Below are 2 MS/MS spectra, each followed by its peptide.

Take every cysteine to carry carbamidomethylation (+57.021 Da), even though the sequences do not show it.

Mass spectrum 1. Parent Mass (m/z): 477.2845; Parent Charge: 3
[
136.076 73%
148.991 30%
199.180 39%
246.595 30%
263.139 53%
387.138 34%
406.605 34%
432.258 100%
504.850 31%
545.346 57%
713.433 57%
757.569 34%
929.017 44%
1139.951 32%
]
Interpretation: YVIILDPAISIGR
Confidence in the match: highly likely, 90%
Modified residues: none; Elemental formula: C67H112N16O18; Bond coverage: 4 of 12; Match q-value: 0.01; From protein: Sucrase-isomaltase, intestinal (SI, P14410); Species: Homo sapiens; Measured neutral mass: 1428.832 Da
Fragment ions:
[
136.076 73% (Y immonium)
148.991 30% (unknown)
199.180 39% (unknown)
246.595 30% (unknown)
263.139 53% (b2)
387.138 34% (unknown)
406.605 34% (unknown)
432.258 100% (y4)
504.850 31% (unknown)
545.346 57% (y5)
713.433 57% (y7)
757.569 34% (unknown)
929.017 44% (unknown)
1139.951 32% (unknown)
]

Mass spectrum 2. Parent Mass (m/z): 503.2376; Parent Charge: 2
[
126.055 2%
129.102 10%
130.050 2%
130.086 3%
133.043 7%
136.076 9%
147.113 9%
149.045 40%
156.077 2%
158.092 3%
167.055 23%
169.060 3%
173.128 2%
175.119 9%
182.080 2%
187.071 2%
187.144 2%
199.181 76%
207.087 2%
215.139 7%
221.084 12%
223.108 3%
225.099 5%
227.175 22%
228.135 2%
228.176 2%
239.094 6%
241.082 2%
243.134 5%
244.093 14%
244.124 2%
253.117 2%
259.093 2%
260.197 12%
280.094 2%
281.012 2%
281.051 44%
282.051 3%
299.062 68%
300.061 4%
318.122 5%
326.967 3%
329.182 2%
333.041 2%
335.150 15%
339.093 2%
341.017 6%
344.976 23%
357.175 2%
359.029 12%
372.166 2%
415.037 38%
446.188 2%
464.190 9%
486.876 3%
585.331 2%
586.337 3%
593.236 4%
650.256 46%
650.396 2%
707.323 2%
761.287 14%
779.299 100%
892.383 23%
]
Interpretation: LLEGEECR
Confidence in the match: almost certain, 99%
Modified residues: only the fixed ones; Elemental formula: C40H68N12O16S; Bond coverage: 7 of 7; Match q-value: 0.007; Measured neutral mass: 1004.461 Da
Fragment ions:
[
126.055 2% (unknown)
129.102 10% (unknown)
130.050 2% (unknown)
130.086 3% (unknown)
133.043 7% (C(cam) immonium)
136.076 9% (unknown)
147.113 9% (unknown)
149.045 40% (unknown)
156.077 2% (unknown)
158.092 3% (y1-NH3)
167.055 23% (unknown)
169.060 3% (int(EG-H2O))
173.128 2% (unknown)
175.119 9% (y1)
182.080 2% (unknown)
187.071 2% (int(EG))
187.144 2% (unknown)
199.181 76% (a2)
207.087 2% (unknown)
215.139 7% (int(LE-CO))
221.084 12% (unknown)
223.108 3% (unknown)
225.099 5% (unknown)
227.175 22% (b2)
228.135 2% (unknown)
228.176 2% (unknown)
239.094 6% (unknown)
241.082 2% (int(EE-H2O))
243.134 5% (int(LE))
244.093 14% (unknown)
244.124 2% (unknown)
253.117 2% (unknown)
259.093 2% (int(EE))
260.197 12% (unknown)
280.094 2% (unknown)
281.012 2% (unknown)
281.051 44% (unknown)
282.051 3% (unknown)
299.062 68% (unknown)
300.061 4% (unknown)
318.122 5% (y2-NH3)
326.967 3% (unknown)
329.182 2% (unknown)
333.041 2% (unknown)
335.150 15% (y2)
339.093 2% (unknown)
341.017 6% (unknown)
344.976 23% (unknown)
357.175 2% (unknown)
359.029 12% (unknown)
372.166 2% (unknown)
415.037 38% (unknown)
446.188 2% (unknown)
464.190 9% (y3)
486.876 3% (unknown)
585.331 2% (unknown)
586.337 3% (unknown)
593.236 4% (y4)
650.256 46% (y5)
650.396 2% (unknown)
707.323 2% (unknown)
761.287 14% (y6-H2O)
779.299 100% (y6)
892.383 23% (y7)
]

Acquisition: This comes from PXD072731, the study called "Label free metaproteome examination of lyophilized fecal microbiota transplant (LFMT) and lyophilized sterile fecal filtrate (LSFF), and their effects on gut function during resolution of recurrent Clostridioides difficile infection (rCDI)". The sample is from Homo sapiens. enzyme=trypsin. For these measurements the instrument was Orbitrap Exploris 480 and fragmentation was done by HCD.